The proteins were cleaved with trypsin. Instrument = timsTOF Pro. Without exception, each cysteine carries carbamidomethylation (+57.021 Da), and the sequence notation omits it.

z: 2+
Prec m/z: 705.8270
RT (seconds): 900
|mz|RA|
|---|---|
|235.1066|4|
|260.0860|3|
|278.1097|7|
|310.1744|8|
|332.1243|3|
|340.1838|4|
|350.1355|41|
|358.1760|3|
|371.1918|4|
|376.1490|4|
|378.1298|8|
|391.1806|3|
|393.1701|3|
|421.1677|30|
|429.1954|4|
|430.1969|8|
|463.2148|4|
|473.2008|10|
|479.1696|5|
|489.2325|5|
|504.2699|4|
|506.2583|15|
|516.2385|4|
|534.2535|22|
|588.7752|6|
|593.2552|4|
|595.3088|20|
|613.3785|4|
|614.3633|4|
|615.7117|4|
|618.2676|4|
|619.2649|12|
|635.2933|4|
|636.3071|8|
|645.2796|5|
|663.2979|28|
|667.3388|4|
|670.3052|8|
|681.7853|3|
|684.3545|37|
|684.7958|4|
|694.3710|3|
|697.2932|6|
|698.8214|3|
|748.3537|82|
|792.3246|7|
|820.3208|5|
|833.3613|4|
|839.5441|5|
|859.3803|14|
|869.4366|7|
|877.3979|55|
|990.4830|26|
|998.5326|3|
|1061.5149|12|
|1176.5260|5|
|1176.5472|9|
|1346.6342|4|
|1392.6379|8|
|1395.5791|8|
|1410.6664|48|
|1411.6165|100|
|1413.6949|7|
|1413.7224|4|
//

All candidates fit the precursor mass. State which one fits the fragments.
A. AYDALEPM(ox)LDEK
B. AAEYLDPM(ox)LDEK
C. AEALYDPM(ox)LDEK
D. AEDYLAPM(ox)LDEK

A; AYDALEPM(ox)LDEK. The number of matched b and y ions is 14 for A, 5 for B, 5 for C and 6 for D.

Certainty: probable
Assignments:
- 235.1066: b2
- 332.1243: b3-H2O
- 340.1838: internal-LEP
- 350.1355: b3
- 358.1760: internal-PM(ox)L
- 391.1806: y3
- 421.1677: b4
- 429.1954: internal-DALE
- 430.1969: y7-H2O++
- 463.2148: internal-YDAL
- 504.2699: y4
- 506.2583: a5
- 516.2385: b5-H2O
- 534.2535: b5
- 588.7752: y10++
- 645.2796: b6-H2O
- 663.2979: b6
- 670.3052: y11++
- 684.3545: y6-CH4SO
- 748.3537: y6
- 859.3803: y7-H2O
- 877.3979: y7
- 990.4830: y8
- 1061.5149: y9
- 1176.5472: y10